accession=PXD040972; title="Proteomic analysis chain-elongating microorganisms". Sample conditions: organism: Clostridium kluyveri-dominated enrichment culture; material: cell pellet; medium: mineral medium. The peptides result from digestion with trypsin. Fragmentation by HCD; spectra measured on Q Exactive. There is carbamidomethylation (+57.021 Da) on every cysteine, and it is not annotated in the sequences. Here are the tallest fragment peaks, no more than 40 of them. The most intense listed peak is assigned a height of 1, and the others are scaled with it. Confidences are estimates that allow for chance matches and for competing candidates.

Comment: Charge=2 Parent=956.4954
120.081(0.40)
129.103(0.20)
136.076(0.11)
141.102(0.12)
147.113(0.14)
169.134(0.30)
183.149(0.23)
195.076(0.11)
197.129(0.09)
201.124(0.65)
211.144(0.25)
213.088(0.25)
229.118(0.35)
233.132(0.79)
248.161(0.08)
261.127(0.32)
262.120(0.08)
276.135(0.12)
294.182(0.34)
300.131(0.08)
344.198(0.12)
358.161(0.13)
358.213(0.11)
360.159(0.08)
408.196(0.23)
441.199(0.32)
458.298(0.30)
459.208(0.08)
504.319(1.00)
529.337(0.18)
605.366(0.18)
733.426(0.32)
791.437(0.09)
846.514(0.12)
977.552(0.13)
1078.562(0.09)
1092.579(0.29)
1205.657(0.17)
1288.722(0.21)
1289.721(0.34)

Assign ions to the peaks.
504.319 (y4); 233.132 (a2); 201.124 (internal ID-CO); 120.081 (imm. F); 229.118 (internal ID); 294.182 (y2); 733.426 (y7); 261.127 (b2); 1092.579 (y10); 211.144 (internal PL); 408.196 (b3); 183.149 (internal PL-CO); 129.103 (y1-H2O); 605.366 (y5); 1205.657 (y11); 147.113 (y1); 977.552 (y9); 846.514 (y8); 344.198 (b3-CH4SO); 358.213 (internal PLF); 197.129 (b2-CH4SO); 300.131 (internal NNA); 262.120 (internal FN); 360.159 (internal IDM)

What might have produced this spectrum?
M(ox)IFNNAIDMIGATPLFK
Conf.: probable, 90%
Alternatives: nothing close

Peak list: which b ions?
b2 and b3.

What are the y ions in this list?
y1, y2, y4, y5, y7, y8, y9, y10 and y11.

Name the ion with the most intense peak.
Ion y4 is the peak at m/z 504.319: the last 4 residues (PLFK), charge 1+.